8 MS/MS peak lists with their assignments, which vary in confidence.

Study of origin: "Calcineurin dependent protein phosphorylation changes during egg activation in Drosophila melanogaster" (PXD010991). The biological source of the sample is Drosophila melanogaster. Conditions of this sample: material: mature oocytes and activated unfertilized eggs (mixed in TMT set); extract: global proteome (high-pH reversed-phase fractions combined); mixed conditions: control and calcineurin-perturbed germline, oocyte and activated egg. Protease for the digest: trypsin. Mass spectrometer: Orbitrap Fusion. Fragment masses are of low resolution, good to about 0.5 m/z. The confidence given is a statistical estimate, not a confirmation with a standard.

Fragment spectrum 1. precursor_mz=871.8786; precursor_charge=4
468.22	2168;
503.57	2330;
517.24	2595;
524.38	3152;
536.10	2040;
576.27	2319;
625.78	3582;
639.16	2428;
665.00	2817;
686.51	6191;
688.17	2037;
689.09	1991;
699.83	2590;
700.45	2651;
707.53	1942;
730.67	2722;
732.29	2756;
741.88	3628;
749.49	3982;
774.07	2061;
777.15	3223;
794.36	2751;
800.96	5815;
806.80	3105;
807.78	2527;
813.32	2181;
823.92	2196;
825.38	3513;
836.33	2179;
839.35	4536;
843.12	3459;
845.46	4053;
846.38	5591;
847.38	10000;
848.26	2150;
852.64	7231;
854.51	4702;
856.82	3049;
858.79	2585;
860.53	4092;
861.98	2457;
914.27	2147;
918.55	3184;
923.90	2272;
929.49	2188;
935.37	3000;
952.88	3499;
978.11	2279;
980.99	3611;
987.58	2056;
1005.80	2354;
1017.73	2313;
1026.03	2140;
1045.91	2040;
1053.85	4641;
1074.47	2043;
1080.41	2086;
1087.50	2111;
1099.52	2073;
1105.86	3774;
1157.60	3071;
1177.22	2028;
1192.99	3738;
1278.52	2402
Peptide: not identified

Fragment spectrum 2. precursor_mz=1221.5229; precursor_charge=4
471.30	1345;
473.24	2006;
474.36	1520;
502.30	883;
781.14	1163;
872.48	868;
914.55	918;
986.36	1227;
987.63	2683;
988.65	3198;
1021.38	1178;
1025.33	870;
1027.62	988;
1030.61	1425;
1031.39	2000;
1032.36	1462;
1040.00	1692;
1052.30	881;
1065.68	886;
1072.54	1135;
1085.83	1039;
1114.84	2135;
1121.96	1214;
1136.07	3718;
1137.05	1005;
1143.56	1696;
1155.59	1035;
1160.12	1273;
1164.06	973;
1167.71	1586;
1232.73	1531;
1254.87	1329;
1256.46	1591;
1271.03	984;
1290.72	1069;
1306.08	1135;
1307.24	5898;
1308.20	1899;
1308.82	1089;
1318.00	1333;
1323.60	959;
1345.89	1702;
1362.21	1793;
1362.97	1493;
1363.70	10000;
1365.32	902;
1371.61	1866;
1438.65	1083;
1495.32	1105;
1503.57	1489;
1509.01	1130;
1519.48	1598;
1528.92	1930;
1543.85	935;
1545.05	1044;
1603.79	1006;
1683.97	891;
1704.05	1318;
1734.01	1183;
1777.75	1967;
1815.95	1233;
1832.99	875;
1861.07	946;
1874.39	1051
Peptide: [TMT6plex]-IANNETDPADSWDVDDAVIT[Phospho]PEDEEVEDAEFTEGEAT[Phospho]PK[TMT6plex] isolated at M+1 (70%); else [TMT6plex]-IANNETDPADS[Phospho]WDVDDAVITPEDEEVEDAEFTEGEAT[Phospho]PK[TMT6plex] isolated at M+1 (10%); else [TMT6plex]-IANNETDPADSWDVDDAVITPEDEEVEDAEFT[Phospho]EGEAT[Phospho]PK[TMT6plex] isolated at M+1 (10%); else other (10%)
The peaks do not settle the modification site.
Explained peaks, taking the likeliest candidate: 473.24 (y2 +PK[TMT6plex]), 872.48 (b6), 1155.59 (b9 +DPA), 1136.07 (b19^2), 1290.72 (b22-H3PO4^2), 1603.79 (y12 or y26-H2O^2)

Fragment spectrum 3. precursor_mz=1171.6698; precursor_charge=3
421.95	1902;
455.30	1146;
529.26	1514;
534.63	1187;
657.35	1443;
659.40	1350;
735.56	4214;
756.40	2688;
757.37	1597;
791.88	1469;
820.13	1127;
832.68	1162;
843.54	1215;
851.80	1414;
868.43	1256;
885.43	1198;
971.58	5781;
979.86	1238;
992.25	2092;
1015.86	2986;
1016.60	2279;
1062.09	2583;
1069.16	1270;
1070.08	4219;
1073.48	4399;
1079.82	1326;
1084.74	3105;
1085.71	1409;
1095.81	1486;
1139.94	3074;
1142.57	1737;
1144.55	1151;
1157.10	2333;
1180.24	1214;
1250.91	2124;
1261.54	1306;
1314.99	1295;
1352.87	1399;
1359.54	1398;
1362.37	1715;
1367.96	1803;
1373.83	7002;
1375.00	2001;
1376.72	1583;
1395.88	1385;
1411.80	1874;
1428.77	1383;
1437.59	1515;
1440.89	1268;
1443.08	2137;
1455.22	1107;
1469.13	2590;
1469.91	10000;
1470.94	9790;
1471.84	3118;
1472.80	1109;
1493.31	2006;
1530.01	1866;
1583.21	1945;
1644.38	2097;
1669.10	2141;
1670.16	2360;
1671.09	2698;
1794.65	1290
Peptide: [TMT6plex]-AEQVVSQLSSDGVLTVSIPK[TMT6plex]PQAVEDK[TMT6plex] isolated at M+1 (90%)
Explained peaks: 1015.86 (y7), 1469.91 (y9 +PK[TMT6plex]), 735.56 (y9^2), 1583.21 (y10 +I), 885.43 (y12^2 +VS), 992.25 (y14^2 +LT), 1070.08 (y16^2 +GV), 1428.77 (y23^2), 657.35 (b4), 843.54 (b6 +VS), 971.58 (b7 +Q), 1084.74 (b8 +L), 1373.83 (b11 +SSD), 1530.01 (b13 +GV), 1469.13 (y24-H2O^2), 1352.87 (b22-H2O^2), 756.40 (b5 or b13-H2O^2), 1085.71 (b8 13C), 1375.00 (b11 13C), 1470.94 (y9 13C)

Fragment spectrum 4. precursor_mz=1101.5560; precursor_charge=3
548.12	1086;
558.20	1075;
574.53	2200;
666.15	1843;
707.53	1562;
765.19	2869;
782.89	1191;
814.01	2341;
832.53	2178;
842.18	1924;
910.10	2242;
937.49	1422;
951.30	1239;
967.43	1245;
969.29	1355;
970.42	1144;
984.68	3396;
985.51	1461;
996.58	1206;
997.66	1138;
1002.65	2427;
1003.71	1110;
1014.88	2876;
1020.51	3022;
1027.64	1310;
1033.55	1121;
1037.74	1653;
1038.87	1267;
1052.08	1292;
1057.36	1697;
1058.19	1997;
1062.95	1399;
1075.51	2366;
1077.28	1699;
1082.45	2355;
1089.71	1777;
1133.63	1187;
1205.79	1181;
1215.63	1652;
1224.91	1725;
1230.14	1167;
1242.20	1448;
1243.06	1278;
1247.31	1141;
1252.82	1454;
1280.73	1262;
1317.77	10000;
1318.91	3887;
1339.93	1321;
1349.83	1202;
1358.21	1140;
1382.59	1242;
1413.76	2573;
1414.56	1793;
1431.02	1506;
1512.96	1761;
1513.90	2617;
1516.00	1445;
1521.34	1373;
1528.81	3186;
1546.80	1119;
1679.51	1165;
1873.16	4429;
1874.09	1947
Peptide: unknown

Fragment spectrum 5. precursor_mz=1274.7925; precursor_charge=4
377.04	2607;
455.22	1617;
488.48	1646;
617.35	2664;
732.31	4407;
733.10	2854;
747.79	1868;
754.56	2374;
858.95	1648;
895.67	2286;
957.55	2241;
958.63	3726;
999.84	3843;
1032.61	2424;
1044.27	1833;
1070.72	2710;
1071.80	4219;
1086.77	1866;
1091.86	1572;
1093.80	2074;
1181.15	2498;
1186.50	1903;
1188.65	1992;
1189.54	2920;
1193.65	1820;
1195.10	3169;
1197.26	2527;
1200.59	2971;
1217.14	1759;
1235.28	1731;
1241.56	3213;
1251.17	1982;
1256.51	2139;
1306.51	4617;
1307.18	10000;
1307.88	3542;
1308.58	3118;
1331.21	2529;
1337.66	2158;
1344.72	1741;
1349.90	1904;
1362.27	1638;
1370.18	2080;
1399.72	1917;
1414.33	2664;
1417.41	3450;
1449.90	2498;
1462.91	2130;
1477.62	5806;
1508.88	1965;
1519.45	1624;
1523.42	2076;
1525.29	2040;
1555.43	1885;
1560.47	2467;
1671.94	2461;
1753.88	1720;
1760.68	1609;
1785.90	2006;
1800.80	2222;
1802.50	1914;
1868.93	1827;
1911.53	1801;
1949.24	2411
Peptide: [TMT6plex]-FQNLPGIAYDQPDVYET[Phospho]PDDPELDTS[Phospho]DYYEEEPENEAIER isolated at M+1 (45%); else [TMT6plex]-FQNLPGIAYDQPDVYET[Phospho]PDDPELDT[Phospho]SDYYEEEPENEAIER isolated at M+1 (20%); else [TMT6plex]-FQNLPGIAYDQPDVYETPDDPELDT[Phospho]S[Phospho]DYYEEEPENEAIER isolated at M+1 (5%); else other (30%)
The peaks do not settle the modification site.
Explained peaks, taking the likeliest candidate: 488.48 (y4), 617.35 (y5 +E), 957.55 (y8 +PEN), 1086.77 (y9 +E), 1344.72 (y11 +EE), 754.56 (y12^2 +Y), 1508.88 (y24^2), 732.31 (b4), 999.84 (b7 +PGI), 1070.72 (b8 +A), 1671.94 (b13-NH3), 1523.42 (b25-H3PO4^2), 1785.90 (y14 or b28-H2O^2)

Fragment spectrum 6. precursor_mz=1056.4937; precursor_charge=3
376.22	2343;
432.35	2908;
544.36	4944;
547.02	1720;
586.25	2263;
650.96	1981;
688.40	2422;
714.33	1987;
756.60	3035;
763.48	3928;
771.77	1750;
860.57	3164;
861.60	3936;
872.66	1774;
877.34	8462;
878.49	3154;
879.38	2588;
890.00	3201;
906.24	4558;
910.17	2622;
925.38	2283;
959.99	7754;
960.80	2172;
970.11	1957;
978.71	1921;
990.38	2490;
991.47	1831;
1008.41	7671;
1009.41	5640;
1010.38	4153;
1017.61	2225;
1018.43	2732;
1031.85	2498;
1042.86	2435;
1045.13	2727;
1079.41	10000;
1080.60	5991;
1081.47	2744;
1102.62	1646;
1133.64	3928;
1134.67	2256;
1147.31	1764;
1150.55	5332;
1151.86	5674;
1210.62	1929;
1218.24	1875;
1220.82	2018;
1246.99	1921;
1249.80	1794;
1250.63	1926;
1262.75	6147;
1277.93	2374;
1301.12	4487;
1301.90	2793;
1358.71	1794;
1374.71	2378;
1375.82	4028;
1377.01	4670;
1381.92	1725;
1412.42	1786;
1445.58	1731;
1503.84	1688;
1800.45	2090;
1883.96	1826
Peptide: [TMT6plex]-ELNGQS[Phospho]PVQLSVDEIVAAMNSEDQER (99%)
Explained peaks: 432.35 (y3 +QER), 763.48 (y6 +SED), 877.34 (y7 +N), 1008.41 (y8 +M), 1079.41 (y9 +A), 1150.55 (y10 +A), 1249.80 (y11 +V), 586.25 (b3 +[TMT6plex]-ELN), 1262.75 (b9), 1375.82 (b10 +L), 959.99 (b15^2), 1045.13 (b17^2 +VA), 1246.99 (b21^2), 990.38 (y8-H2O), 1018.43 (b7-NH3), 1277.93 (b10-H3PO4), 1358.71 (b10-NH3), 1031.85 (b18-H3PO4^2), 1017.61 (y18^2 or b7-H2O), 878.49 (y7 13C), 991.47 (y8-H2O 13C), 1009.41 (y8 13C)

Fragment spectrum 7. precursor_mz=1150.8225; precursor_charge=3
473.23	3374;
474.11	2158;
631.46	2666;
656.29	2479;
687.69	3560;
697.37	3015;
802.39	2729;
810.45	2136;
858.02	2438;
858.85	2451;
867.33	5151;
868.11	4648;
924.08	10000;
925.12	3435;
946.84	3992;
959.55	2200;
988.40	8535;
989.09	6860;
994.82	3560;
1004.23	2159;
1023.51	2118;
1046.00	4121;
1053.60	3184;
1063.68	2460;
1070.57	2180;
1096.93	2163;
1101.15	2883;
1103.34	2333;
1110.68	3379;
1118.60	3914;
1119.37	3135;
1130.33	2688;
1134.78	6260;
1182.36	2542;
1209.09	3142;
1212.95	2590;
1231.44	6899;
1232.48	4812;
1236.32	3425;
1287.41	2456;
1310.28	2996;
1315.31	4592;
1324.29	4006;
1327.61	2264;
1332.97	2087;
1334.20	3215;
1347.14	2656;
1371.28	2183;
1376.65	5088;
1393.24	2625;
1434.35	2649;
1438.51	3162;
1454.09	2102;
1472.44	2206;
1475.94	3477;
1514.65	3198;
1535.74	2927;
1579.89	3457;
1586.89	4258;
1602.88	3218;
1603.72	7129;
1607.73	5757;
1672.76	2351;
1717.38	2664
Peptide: [TMT6plex]-K[TMT6plex]EGDLEEDIDMIEN[Deamidated]ENEEEGS[Phospho]DDGAE (35%); else [TMT6plex]-K[TMT6plex]EGDLEEDIDMIENENEEEGS[Phospho]DDGAE isolated at M+1 (30%); else other (35%)
A deamidated peptide is hard to tell from a heavier isotope of the unmodified one.
Explained peaks, taking the likeliest candidate: 1231.44 (y11), 1717.38 (y15), 1602.88 (b10), 802.39 (b10^2), 924.08 (b12^2 +MI), 1046.00 (b14^2 +EN[Deamidated]), 1110.68 (b15^2 +E), 988.40 (y9 or b13^2), 1118.60 (prec-H3PO4^3), 1232.48 (y11 13C)

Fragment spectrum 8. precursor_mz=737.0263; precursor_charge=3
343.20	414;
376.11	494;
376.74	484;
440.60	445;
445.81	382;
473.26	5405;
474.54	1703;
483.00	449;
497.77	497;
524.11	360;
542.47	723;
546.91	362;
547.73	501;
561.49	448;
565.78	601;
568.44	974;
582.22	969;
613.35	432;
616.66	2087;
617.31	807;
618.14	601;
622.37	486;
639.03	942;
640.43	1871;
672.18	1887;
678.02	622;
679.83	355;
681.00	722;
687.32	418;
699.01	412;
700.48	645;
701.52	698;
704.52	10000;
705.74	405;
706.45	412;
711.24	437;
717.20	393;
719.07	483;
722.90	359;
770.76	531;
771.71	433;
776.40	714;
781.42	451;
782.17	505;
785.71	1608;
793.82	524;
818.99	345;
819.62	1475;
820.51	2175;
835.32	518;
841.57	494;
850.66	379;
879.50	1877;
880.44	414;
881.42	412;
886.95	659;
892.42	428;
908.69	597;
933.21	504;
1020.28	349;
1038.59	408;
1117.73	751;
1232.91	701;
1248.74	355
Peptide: [TMT6plex]-LRAS[Phospho]IGGQAS[Phospho]PAAS[Phospho]PK[TMT6plex] (90%)
Explained peaks: 473.26 (y2 +PK[TMT6plex]), 640.43 (y3 +S[Phospho]), 879.50 (y6 +PAA), 820.51 (y13^2), 850.66 (b5), 546.91 (b8^2 +GGQ), 582.22 (b9^2 +A), 785.71 (b13^2), 622.37 (y3-H2O), 613.35 (y4-H3PO4), 781.42 (y6-H3PO4), 672.18 (y11-NH3^2), 497.77 (b8-H3PO4^2), 617.31 (b10-H3PO4^2 or y15-H2O^3), 704.52 (prec-H3PO4^3), 880.44 (y6 13C)